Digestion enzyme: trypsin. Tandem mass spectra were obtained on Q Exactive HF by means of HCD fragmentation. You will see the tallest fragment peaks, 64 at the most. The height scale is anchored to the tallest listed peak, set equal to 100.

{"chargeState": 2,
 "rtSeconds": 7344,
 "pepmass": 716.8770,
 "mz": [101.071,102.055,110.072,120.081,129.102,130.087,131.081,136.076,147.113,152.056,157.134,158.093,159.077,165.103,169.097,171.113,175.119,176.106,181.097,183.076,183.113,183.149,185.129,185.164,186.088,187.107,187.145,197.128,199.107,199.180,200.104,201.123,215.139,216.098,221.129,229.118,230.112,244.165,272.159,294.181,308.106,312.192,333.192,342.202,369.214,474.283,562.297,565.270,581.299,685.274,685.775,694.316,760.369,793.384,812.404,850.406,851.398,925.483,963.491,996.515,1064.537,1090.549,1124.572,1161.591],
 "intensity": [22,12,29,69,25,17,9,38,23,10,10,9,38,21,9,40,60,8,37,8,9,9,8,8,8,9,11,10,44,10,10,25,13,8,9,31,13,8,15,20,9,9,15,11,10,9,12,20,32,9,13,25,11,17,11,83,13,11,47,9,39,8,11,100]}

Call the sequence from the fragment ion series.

Neutral precursor mass: 1431.739 Da, from m/z 716.8770 at charge 2+.

y series, reading in from the C-terminus, initial value water plus a proton (19.018):
y1 175.119: +156.101 = R
y 565.270: +390.151 = a gap of unknown composition
y 694.316: +129.046 = E
y 793.384: +99.068 = V
y 850.406: +57.022 = G
y 963.491: +113.085 = L/I
y 1064.537: +101.046 = T
y 1161.591: +97.054 = P
From the final y ion to the full peptide (MH+): 271.16 = a gap of unknown composition

From the N-terminus, the b series, with one proton (1.007) as its origin:
b2 159.077: +158.070 = a gap (could be A + S, or G + T, in either order)
b3 272.159: +113.082 = L/I
b4 369.214: +97.055 = P

Partial sequence: [158.070 Da]LPTLGVE[390.151 Da]R. Any L could be I.

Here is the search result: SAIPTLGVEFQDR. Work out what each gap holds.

SA weighs 158.069, for the gap of 158.070.
FQD weighs 390.154, for the gap of 390.151.
The whole peptide comes to 1431.736 Da, against 1431.739 measured.

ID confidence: 99%
Peak labels:
| m/z | ion |
|---|---|
| 101.071 | imm. Q |
| 102.055 | imm. E |
| 120.081 | imm. F |
| 131.081 | a2 |
| 157.134 | internal AI-CO |
| 158.093 | y1-NH3 |
| 159.077 | b2 |
| 171.113 | internal LG |
| 175.119 | y1 |
| 181.097 | internal PT-H2O |
| 185.129 | internal AI |
| 187.145 | internal TL-CO |
| 197.128 | internal TL-H2O |
| 199.107 | internal PT |
| 201.123 | internal VE-CO |
| 215.139 | internal TL |
| 229.118 | internal VE |
| 244.165 | a3 |
| 272.159 | b3 |
| 294.181 | internal IPT-H2O |
| 312.192 | internal IPT |
| 369.214 | b4 |
| 565.270 | y4 |
| 581.299 | y10++ |
| 694.316 | y5 |
| 793.384 | y6 |
| 850.406 | y7 |
| 963.491 | y8 |
| 1064.537 | y9 |
| 1161.591 | y10 |